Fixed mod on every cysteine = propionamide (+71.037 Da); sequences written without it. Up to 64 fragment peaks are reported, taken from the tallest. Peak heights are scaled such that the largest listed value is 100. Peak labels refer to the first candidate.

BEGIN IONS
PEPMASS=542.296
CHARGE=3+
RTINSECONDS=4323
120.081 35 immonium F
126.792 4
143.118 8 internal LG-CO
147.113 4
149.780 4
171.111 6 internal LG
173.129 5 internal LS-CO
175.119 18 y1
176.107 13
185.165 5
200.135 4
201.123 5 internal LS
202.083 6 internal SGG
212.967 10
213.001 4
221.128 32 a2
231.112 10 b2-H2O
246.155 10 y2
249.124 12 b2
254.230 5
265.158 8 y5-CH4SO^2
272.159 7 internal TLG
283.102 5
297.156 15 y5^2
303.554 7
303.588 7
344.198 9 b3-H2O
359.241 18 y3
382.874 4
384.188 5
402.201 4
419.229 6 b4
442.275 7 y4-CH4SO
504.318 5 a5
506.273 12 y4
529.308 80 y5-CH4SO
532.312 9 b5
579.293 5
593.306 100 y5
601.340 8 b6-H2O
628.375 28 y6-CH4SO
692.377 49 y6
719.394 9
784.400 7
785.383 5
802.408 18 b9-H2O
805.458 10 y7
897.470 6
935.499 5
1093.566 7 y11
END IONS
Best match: FTLGLSGGSLVSM(+15.99)LAR, 0.99
Mods: oxidation on M13 | Matched intensity: 82% | Cleavages seen: 10 of 15 | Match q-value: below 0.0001 | Protein's organism: Bos taurus | Order taken from the database: F1-T2, L3-G4, S6-S9

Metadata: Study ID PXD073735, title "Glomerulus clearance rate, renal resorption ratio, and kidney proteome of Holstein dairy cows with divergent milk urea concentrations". In terms of species, the sample is from Bos taurus. The study asks why Holstein dairy cows with high milk urea concentrations have lower renal clearance of urea, uric acid and creatinine. It compares renal clearance and the kidney cortex and medulla proteome of 9 high-milk-urea cows with 9 low-milk-urea cows kept on the same diet. Experimental condition: strain: German Holstein; material: kidney cortex and medulla; medium: total mixed ration, 15% crude protein. The peptides come from proteins digested with trypsin. Instrument: Q Exactive HF.